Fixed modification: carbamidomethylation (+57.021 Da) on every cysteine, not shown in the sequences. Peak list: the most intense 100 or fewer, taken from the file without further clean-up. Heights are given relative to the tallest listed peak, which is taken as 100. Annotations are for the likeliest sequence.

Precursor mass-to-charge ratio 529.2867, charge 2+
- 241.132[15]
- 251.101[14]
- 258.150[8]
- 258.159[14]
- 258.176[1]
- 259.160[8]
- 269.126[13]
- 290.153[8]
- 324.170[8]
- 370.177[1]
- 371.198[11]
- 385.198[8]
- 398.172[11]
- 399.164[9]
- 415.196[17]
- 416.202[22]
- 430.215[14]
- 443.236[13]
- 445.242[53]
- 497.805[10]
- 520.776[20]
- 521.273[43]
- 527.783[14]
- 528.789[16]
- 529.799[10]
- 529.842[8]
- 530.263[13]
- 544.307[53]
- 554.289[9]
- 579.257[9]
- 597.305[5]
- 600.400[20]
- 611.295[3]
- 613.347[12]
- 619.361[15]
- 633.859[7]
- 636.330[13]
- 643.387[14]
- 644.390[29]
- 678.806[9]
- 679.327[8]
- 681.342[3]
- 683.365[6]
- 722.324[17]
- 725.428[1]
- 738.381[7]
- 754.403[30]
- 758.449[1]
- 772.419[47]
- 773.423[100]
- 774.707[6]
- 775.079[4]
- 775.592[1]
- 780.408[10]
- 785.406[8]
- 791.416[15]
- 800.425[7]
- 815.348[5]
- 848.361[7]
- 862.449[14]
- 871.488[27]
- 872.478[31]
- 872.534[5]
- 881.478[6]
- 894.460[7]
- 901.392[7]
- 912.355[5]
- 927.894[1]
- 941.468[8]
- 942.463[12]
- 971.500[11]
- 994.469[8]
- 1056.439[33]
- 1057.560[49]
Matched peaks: 445.242 y4, 544.307 y5, 643.387 y6, 772.419 y7, 871.488 y8, 415.196 b3, 754.403 y7-H2O, 258.159 a2, 520.776 p-NH3(2+), 1057.560 p
Rank 1: WVEVVPNSK, high
Molecular formula: C49H76N12O14
Theoretical neutral mass: 1056.5604 Da
Error: -1.5 ppm
Matched intensity: 30%
Backbone bonds with an ion: 5 of 8
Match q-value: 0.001
Neutral mass: 1056.559 Da
Order not fixed by the main ion series: P6-K9

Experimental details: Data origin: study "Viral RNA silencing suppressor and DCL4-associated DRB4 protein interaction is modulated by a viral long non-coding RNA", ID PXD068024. The material is from Nicotiana benthamiana. Sample details: material: leaf; treatment: TurboID-EYFP-p14 (bait); extract: streptavidin enrichment of biotinylated proteins; dose: 200 µM biotin; time: 40 h post-infiltration plus 6 h biotin; method: timsTOF Pro 2, DDA. Proteins were subjected to digestion with trypsin.